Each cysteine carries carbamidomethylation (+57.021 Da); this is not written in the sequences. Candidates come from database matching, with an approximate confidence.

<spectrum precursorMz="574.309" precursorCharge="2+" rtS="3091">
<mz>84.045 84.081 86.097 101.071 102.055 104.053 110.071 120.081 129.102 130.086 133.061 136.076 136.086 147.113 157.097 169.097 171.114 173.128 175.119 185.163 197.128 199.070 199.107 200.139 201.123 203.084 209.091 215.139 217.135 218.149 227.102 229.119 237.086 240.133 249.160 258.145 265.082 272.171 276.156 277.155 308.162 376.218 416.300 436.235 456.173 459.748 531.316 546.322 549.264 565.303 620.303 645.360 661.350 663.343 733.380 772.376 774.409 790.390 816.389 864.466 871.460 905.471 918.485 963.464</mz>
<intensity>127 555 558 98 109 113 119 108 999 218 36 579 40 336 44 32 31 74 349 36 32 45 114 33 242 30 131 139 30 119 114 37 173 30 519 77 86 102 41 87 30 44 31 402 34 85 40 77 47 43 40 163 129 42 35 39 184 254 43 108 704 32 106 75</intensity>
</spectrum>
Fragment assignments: y1 +R = 175.12; y3 +LK = 416.30; y4 +D = 531.32; y5 +N = 645.36; y6 +E = 774.41; y7 +P = 871.46; y7++ = 436.24; b2 +YL = 277.16; a2 = 249.16; precursor-H2O++ = 565.30; PEND internal = 456.17; imm(E-H2O) = 84.05; imm(K-NH3) = 84.08; imm(L/I) = 86.10; imm(E) = 102.06; imm(Y) = 136.08
First choice: YLPENDLKR (secure)
Mods: none
Calculated monoisotopic mass: 1146.6033 Da
Cleavages seen: 6 of 8
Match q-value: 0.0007
Neutral mass: 1146.603 Da
Residues the ladder does not order: Y1-L2, L7-K8

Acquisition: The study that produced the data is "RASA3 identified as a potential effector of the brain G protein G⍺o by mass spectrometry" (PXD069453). The material is from Mus musculus. Conditions of this sample: material: whole brain lysate immunoprecipitate; treatment: anti-Gαo IP, GDP; dose: 100 µM nucleotide; extract: gel plug in-gel tryptic digest. Digestion was done with trypsin. MS/MS acquired on Q Exactive Plus.